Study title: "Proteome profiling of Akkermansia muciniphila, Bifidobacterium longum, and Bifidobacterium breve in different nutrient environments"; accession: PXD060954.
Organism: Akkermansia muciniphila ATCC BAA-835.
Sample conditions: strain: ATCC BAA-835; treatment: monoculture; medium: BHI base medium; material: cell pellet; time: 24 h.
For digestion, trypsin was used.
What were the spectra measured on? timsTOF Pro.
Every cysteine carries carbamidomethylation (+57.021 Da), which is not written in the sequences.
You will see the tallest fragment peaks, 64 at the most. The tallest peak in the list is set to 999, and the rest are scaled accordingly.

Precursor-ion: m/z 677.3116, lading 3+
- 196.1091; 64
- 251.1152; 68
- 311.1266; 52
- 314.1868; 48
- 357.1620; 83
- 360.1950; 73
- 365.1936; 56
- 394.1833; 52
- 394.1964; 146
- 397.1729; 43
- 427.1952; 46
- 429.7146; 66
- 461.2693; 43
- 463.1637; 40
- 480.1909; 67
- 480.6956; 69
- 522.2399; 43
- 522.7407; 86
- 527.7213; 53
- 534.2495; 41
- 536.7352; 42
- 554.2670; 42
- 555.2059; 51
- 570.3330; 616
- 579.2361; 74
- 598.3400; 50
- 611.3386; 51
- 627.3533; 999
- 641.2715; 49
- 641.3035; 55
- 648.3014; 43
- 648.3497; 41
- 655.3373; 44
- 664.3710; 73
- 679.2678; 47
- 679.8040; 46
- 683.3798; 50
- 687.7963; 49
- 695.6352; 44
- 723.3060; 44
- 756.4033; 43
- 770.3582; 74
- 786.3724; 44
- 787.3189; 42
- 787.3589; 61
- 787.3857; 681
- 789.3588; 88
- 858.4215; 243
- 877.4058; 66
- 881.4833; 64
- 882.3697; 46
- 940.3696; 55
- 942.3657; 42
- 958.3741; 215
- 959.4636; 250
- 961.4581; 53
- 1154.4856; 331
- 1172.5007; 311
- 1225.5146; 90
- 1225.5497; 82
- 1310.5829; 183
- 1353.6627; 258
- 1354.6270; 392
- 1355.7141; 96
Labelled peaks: 627.3533 is y6, 787.3857 is y7, 570.3330 is y5, 1154.4856 is b9-H2O, 1172.5007 is b9, 959.4636 is y9, 858.4215 is y8, 958.3741 is b7, 394.1964 is y7++, 579.2361 is b4, 770.3582 is y7-NH3, 360.1950 is y3, 429.7146 is y8++, 940.3696 is b7-H2O, 786.3724 is y14-NH3++
Leading candidate: MFYHEYSLTACGPLNAR (confidence 99%)
Modified residues: only the fixed ones
Theoretical neutral mass: 2028.9186 Da
Share of listed intensity explained: 55%
Bonds covered: 8 of 16
From protein: Enolase C-terminal domain-containing protein (Amuc_1816, B2UN23)
Location: 1-17
Species: Akkermansia muciniphila
Observed mass: 2028.913 Da
Order not shown by the fragments: M1-H4, E5-S7, P13-L14, N15-R17